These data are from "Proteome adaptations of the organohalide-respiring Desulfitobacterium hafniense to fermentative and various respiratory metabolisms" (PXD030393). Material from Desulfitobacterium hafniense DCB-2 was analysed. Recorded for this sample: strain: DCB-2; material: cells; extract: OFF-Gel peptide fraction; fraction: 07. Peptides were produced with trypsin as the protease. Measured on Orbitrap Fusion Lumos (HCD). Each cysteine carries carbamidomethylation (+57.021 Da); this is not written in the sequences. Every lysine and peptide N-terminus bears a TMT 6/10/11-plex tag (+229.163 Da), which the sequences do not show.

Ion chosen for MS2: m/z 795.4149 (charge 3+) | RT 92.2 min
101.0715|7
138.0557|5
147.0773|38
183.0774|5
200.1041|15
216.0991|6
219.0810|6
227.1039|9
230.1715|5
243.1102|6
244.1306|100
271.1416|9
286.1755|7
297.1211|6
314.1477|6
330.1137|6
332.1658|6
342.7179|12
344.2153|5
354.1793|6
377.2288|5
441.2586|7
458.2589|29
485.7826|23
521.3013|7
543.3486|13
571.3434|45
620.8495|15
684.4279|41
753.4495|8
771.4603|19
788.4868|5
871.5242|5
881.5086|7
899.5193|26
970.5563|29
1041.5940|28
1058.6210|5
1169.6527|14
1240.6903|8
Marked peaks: 147.0773 is y1 +Q; 244.1306 is y2 +P; 344.2153 is b1 +N; 458.2589 is b2 +N; 571.3434 is b3 +I; 684.4279 is b4 +L; 771.4603 is b5 +S; 899.5193 is b6 +Q; 970.5563 is b7 +A; 1041.5940 is b8 +A; 1169.6527 is b9 +Q; 1240.6903 is b10 +A; 227.1039 is y2-NH3; 354.1793 is y3-H2O; 753.4495 is b5-H2O; 881.5086 is b6-H2O; 543.3486 is a3; 871.5242 is a6; 200.1041 is internal QA; 216.0991 is internal SQ; 219.0810 is internal AM[+15.9949]; 243.1102 is internal NQ; 271.1416 is internal QAA; 314.1477 is internal QAN; 332.1658 is internal AM[+15.9949]L; 101.0715 is Q immonium; 230.1715 is cleaved tag
Best hit: NNILSQAAQAM[+15.9949]LAQANQQPQ
Conf.: confident
Not ruled out: none
Mods: oxidation on M11 | Elemental formula: C96[13C]4H167N30[15N]O34S | Calculated monoisotopic mass: 2383.2117 Da | Mass error: +4.7 ppm | Matched intensity: 82% | Cleavages seen: 12 of 19 | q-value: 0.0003 | Protein match: Flagellin (Dhaf_4189, B8FTV4) | Measured neutral mass: 2383.223 Da | Residues the ladder does not order: M11-Q18